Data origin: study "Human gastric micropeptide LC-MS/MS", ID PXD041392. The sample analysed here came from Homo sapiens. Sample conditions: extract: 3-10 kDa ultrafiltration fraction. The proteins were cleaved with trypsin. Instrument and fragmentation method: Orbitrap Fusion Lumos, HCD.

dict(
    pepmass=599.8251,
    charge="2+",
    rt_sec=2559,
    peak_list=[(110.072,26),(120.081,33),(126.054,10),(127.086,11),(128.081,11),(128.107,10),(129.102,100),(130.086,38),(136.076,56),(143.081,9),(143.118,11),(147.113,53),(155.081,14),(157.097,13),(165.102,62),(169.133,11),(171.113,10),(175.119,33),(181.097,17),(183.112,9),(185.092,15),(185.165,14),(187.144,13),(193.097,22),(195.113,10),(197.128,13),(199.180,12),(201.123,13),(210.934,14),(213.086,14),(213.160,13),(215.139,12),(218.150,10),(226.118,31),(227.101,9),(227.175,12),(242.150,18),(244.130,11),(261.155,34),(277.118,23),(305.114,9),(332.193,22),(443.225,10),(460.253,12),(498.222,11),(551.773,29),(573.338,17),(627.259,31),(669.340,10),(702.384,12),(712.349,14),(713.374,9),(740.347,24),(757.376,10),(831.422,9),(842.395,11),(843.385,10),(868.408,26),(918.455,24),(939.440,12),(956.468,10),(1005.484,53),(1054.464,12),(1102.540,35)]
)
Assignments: {"110.072": "H immonium", "129.102": "y1-18", "130.086": "y1-17", "136.076": "Y immonium", "147.113": "y1", "201.123": "y2-17", "218.150": "y2", "277.118": "a2", "305.114": "b2", "868.408": "b7"}
Top hit: [Delta:H(2)C(2)]-DYIHVVDLAK
Estimated confidence: very low